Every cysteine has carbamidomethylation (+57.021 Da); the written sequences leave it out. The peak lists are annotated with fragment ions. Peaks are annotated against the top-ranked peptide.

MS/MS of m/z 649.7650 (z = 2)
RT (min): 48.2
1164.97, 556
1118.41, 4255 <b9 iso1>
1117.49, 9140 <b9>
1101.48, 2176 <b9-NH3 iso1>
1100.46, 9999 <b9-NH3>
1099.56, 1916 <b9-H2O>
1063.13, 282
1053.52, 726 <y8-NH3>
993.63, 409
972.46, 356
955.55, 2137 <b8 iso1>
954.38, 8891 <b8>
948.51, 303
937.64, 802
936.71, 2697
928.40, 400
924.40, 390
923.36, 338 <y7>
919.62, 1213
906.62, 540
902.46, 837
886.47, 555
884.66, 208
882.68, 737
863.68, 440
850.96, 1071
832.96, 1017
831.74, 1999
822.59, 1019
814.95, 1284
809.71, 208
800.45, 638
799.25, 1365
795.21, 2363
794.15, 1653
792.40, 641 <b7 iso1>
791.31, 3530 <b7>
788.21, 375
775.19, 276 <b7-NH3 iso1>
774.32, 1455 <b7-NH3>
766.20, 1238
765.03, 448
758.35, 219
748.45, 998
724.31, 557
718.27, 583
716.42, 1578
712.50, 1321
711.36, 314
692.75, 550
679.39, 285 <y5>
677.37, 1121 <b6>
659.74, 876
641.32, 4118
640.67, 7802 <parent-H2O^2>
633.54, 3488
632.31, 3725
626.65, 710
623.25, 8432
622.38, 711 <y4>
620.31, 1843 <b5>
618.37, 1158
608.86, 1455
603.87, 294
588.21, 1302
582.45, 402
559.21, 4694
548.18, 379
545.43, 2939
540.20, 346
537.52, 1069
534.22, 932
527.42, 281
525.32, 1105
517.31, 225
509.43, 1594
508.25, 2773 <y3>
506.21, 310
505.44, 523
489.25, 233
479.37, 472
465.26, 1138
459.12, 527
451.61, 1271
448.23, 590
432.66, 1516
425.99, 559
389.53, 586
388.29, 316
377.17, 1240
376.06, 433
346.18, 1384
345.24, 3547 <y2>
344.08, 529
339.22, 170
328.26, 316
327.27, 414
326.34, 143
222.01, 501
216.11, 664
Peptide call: IDFEDGNYYY
Assignment confidence: confident
PTMs: none; Chemical formula: C61H75N11O21; Intensity explained: 43%; Bond coverage: 6 of 9; Protein: Secreted protein (ACA1_033720, L8GGX2); Position in protein: 163-172; Organism: Acanthamoeba castellanii; Stretches of unproven order: I1-F3, E4-D5

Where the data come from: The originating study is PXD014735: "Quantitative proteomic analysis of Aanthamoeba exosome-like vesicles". The material is from Acanthamoeba castellanii. The study characterises extracellular vesicles released by the free-living amoeba Acanthamoeba castellanii and tests their effects on host cells. Vesicles purified from culture supernatant were profiled by label-free LC-MS/MS proteomics in a single run. Recorded for this sample: strain: ATCC 30010; material: extracellular vesicles from culture supernatant; medium: PYG medium (proteose peptone yeast extract glucose); extract: exosome-like vesicle protein, trypsin digest, desalted. Proteolytic enzyme: trypsin. Measured on LTQ Orbitrap (CID). The fragment scans are low resolution (about ±0.5 m/z).